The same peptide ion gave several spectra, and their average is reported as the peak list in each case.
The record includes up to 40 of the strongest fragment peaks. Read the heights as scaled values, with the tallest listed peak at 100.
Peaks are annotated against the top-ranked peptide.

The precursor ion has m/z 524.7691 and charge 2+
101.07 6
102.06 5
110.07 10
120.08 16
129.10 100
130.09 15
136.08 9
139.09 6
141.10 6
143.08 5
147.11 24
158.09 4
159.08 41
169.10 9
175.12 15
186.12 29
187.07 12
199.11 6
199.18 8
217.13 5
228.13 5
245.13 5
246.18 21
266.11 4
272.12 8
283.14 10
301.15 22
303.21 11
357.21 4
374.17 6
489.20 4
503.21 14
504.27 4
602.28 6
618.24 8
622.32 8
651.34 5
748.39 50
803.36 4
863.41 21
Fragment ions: 102.06 immonium E, 120.08 immonium F, 129.10 y1-H2O, 130.09 y1-NH3, 147.11 y1, 169.10 b2-NH3, 186.12 b2, 217.13 int. PF-CO, 245.13 int. PF, 246.18 y2, 283.14 b3-H2O, 301.15 b3, 357.21 y3-H2O, 374.17 int. PFE, 489.20 int. DPFE, 503.21 int. PFEE, 602.28 int. PFEEV, 651.34 y5, 748.39 y6, 803.36 b7, 863.41 y7
Call: GKDPFEEVK
Match confidence: high
Competing matches: n/a
Modifications: none | Calculated mass: 1047.5237 Da | Bonds covered: 5 of 8 | Order taken from the database: G1-K2, F5-E7

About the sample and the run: Sampled organism(s): Escherichia coli. The data were collected using HCD fragmentation.